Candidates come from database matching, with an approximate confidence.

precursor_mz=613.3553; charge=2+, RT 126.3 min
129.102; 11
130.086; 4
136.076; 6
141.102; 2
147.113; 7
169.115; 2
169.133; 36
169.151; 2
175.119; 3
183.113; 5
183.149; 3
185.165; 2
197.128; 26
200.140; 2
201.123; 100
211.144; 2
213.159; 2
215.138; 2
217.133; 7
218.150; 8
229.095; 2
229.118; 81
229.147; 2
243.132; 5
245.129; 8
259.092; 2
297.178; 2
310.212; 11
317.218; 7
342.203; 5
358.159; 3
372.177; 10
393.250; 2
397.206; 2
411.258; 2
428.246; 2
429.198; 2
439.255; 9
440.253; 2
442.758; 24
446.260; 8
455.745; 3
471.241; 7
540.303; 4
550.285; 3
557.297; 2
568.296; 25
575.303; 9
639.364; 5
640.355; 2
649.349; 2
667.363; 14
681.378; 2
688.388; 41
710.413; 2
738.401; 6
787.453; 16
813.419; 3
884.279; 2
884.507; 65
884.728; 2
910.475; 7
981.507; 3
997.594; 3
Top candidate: DLLPVLEQ(deam)VAK
Probability: 99%
Mods: deamidation on Q8
Elemental formula: C56H96N12O18
Calculated mass: 1224.6966 Da
Error: -0.4 ppm
Explained intensity: 86%
Cleavages seen: 9 of 10
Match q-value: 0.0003
Species: Cupriavidus metallidurans
Interpreted peaks:
| m/z | ion |
|---|---|
| 129.102 | y1-18 |
| 130.086 | y1-17 |
| 147.113 | y1 |
| 169.133 | int(PV-28) |
| 183.149 | int(LP-28) |
| 185.165 | int(VL-28) |
| 197.128 | int(PV) |
| 200.140 | y2-18 |
| 201.123 | a2 |
| 211.144 | int(LP) |
| 213.159 | int(VL) |
| 215.138 | int(LE-28) |
| 218.150 | y2 |
| 229.118 | b2 |
| 243.132 | int(LE) |
| 259.092 | int(EQ(deam)) |
| 310.212 | int(LPV) |
| 317.218 | y3 |
| 342.203 | b3 |
| 358.159 | int(EQ(deam)V) |
| 372.177 | int(LEQ(deam)) |
| 411.258 | a4 |
| 429.198 | int(EQ(deam)VA) |
| 439.255 | b4 |
| 442.758 | y8^2 |
| 446.260 | y4 |
| 471.241 | int(VLEQ(deam)) |
| 557.297 | y5-18 |
| 568.296 | int(PVLEQ(deam)) |
| 575.303 | y5 |
| 667.363 | int(PVLEQ(deam)V) |
| 688.388 | y6 |
| 787.453 | y7 |
| 884.507 | y8 |
| 997.594 | y9 |

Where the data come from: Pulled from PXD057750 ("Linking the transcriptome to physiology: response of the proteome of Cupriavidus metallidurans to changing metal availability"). The biological material was derived from Cupriavidus metallidurans CH34. Sample details: medium: Tris-buffered mineral salt medium with sodium gluconate. Digestion was done with trypsin. MS2 spectra: HCD, acquired on Orbitrap Exploris 480.